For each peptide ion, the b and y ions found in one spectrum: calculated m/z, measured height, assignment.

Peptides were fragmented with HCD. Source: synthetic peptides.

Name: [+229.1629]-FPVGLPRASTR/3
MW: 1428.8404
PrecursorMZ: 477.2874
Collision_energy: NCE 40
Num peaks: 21
175.119 41 y1
276.167 3 y2
344.198 13 y6++
363.199 4 y3
377.239 82 b1
400.741 3 y7++
429.251 6 y8++
434.236 22 y4
474.291 5 b2
478.785 4 y9++
498.813 5 b7++
527.312 100 y10++
573.360 6 b3
577.848 3 b9++
628.372 12 b10++
630.381 72 b4
687.390 3 y6
743.465 10 b5
800.474 2 y7
857.495 3 y8
1053.616 2 y10

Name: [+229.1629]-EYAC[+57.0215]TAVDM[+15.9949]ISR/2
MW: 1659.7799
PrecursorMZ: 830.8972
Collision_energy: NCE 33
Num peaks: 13
175.119 60 y1
262.151 20 y2
359.213 85 b1
375.235 10 y3
522.276 70 b2
593.313 40 b3
753.344 30 b4
854.392 25 b5
925.429 50 b6
1024.497 35 b7
1068.481 5 y9
1139.524 100 b8
1302.582 5 y11

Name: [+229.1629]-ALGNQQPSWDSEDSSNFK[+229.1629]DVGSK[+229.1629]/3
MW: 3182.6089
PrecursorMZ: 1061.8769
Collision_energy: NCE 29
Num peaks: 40
301.207 27 b1
376.276 23 y1
414.291 23 b2
463.308 9 y2
471.313 14 b3
520.329 32 y3
546.345 5 y6++
585.356 23 b4
619.398 55 y4
619.879 9 y7++
676.901 9 y8++
713.414 36 b5
720.417 9 y9++
734.425 18 y5
763.933 86 y10++
821.446 18 y11++
841.473 100 b6
885.967 5 y12++
929.483 64 y13++
986.997 18 y14++
1025.558 27 b8
1080.036 9 y15++
1091.682 9 y6
1123.552 9 y16++
1172.079 95 y17++
1211.637 9 b9
1225.603 5 b18++
1236.108 5 y18++
1238.751 5 y7
1283.117 36 b19++
1326.664 32 b10
1332.651 14 b20++
1352.794 5 y8
1357.159 5 y20++
1385.670 14 y21++
1404.677 5 b22++
1442.212 9 y22++
1526.858 9 y10
1542.739 5 b12
1657.766 18 b13

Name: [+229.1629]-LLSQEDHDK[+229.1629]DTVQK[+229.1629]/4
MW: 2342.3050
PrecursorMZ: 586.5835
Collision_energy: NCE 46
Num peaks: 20
343.254 100 b1
376.276 75 y1
456.338 71 b2
504.334 50 y2
508.952 3 b9+++
526.782 7 b7++
543.370 45 b3
547.295 12 b10+++
584.296 13 b8++
588.871 19 y6++
603.403 16 y3
646.385 11 y7++
671.429 23 b4
704.450 19 y4
714.914 7 y8++
800.472 14 b5
819.477 13 y5
820.438 5 b10++
915.498 45 b6
1167.584 4 b8

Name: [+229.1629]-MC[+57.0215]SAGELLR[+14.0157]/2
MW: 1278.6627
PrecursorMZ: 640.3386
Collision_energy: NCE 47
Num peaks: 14
189.135 100 y1
302.219 6 y2
361.211 23 b1
415.303 11 y3
521.241 13 b2
601.367 3 y5
608.273 14 b3
672.404 2 y6
679.310 11 b4
736.332 26 b5
759.436 3 y7
865.375 29 b6
919.467 3 y8
978.459 3 b7

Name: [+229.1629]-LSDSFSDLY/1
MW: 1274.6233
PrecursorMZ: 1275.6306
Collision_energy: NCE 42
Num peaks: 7
343.254 35 b1
430.286 17 b2
545.313 100 b3
632.345 23 b4
779.414 6 b5
866.446 3 b6
981.473 15 b7

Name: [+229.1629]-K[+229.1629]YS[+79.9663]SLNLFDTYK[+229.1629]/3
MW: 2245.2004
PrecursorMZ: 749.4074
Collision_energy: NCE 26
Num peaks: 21
294.218 9 b1++
375.749 11 b2++
376.276 42 y1
459.249 8 b3++
502.765 4 b4++
539.339 27 y2
559.307 27 b5++
587.428 4 b1
616.328 53 b6++
640.387 73 y3
672.870 51 b7++
746.404 34 b8++
755.414 100 y4
803.918 30 b9++
854.442 4 b10++
902.482 52 y5
1015.566 16 y6
1129.609 17 y7
1242.693 5 y8
1329.725 6 y9
1344.733 3 b7

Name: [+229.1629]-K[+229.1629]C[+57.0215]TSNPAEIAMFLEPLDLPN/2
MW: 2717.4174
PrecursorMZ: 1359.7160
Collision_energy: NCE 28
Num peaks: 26
230.114 23 y2
343.198 7 y3
587.428 2 b1
668.361 45 y6
765.921 19 b10++
797.404 9 y7
831.441 27 b11++
904.976 40 b12++
910.488 3 y8
961.518 34 b13++
1026.039 100 b14++
1049.581 8 b5
1057.556 3 y9
1074.565 5 b15++
1131.107 7 b16++
1188.621 65 b17++
1217.671 2 b7
1245.163 51 b18++
1259.634 1 y11
1293.689 2 b19++
1346.714 6 b8
1459.798 8 b9
1530.835 5 b10
1661.875 4 b11
1808.944 1 b12
1922.028 2 b13

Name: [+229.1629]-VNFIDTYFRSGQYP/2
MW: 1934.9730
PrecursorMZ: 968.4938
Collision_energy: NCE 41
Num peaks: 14
116.071 5 y1
329.239 83 b1
443.282 100 b2
590.350 57 b3
703.434 20 b4
707.347 10 y6
818.461 60 b5
854.416 10 y7
919.509 27 b6
1082.572 14 b7
1118.526 44 y9
1229.640 4 b8
1233.553 11 y10
1346.638 5 y11

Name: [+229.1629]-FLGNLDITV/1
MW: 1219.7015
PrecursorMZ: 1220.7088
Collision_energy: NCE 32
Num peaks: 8
377.239 37 b1
490.323 27 b2
547.344 15 b3
661.387 38 b4
774.471 18 b5
889.498 100 b6
1002.582 21 b7
1103.630 11 b8

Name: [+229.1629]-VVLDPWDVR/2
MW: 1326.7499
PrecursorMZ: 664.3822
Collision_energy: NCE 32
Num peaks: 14
175.119 6 y1
274.187 67 y2
329.239 12 b1
428.307 9 b2
541.391 6 b3
656.418 100 b4
672.346 91 y5
753.471 1 b5
787.373 2 y6
900.457 2 y7
939.550 2 b6
999.526 6 y8
1054.577 32 b7
1153.646 1 b8

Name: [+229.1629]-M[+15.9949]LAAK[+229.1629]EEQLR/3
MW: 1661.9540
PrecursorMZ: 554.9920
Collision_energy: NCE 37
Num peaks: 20
175.119 100 y1
288.203 9 y2
377.206 12 b1
416.262 33 y3
490.290 9 b2
495.315 16 b5++
516.306 9 y6++
545.304 33 y4
551.825 28 y7++
559.836 19 b6++
561.327 5 b3
587.343 67 y8++
624.357 23 b7++
632.364 2 b4
643.885 70 y9++
674.347 14 y5
688.386 30 b8++
744.928 9 b9++
1102.642 5 y7
1173.679 2 y8

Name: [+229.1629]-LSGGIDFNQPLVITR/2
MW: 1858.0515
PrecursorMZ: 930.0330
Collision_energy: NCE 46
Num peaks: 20
175.119 59 y1
276.167 17 y2
343.254 53 b1
389.251 10 y3
430.286 22 b2
487.308 19 b3
488.319 10 y4
544.329 54 b4
601.403 2 y5
657.413 26 b5
698.456 20 y6
772.440 100 b6
826.515 4 y7
919.509 16 b7
940.557 3 y8
1033.552 17 b8
1087.626 19 y9
1161.610 7 b9
1202.653 2 y10
1516.812 2 y14